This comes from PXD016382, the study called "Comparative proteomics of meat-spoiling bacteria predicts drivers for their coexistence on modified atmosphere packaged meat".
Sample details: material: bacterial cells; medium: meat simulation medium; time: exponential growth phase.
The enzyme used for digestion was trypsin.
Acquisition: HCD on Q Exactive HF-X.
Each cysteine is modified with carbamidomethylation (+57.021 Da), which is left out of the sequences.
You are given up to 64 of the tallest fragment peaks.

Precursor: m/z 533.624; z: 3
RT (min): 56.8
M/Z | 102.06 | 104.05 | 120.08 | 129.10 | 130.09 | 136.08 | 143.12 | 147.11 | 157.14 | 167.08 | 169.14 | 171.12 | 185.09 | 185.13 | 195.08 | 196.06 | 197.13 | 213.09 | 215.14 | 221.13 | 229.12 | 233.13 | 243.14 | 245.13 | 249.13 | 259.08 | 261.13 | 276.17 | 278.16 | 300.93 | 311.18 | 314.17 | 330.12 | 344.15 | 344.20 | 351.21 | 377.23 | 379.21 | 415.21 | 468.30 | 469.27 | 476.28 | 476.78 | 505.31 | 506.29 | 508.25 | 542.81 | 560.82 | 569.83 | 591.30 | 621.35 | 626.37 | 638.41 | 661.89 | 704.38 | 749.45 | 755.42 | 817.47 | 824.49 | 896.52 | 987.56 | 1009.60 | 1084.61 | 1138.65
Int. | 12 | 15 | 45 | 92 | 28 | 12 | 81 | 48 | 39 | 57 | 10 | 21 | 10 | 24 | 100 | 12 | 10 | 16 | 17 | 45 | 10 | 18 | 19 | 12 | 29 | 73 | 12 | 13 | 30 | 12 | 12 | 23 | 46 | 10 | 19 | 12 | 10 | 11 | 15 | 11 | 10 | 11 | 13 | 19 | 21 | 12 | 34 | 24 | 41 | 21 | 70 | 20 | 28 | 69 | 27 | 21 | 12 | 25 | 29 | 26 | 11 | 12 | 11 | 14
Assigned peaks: y1 (147.11) | y2 (278.16) | y3 (377.23) | y5 (621.35) | y5++ (311.18) | y6 (749.45) | y7 (896.52) | y8 (1009.60) | y8++ (505.31) | y9 (1138.65) | y9++ (569.83) | y10++ (626.37) | y11++ (661.89) | y1-H2O (129.10) | y1-NH3 (130.09) | y2-NH3 (261.13) | y4-H2O (506.29) | y9-H2O++ (560.82) | b2-CH4SO (213.09) | b2-H2O (259.08) | b3-H2O (330.12) | a1 (102.06) | internal AIE (314.17) | internal PFV (344.20) | Imm-M (104.05) | Imm-F (120.08)
Possible identities: {"EM(ox)AIELFKPFVMK": "confident, 99%"}
Elemental formula: C75H119N15O19S2; Precursor neutral mass: 1597.850 Da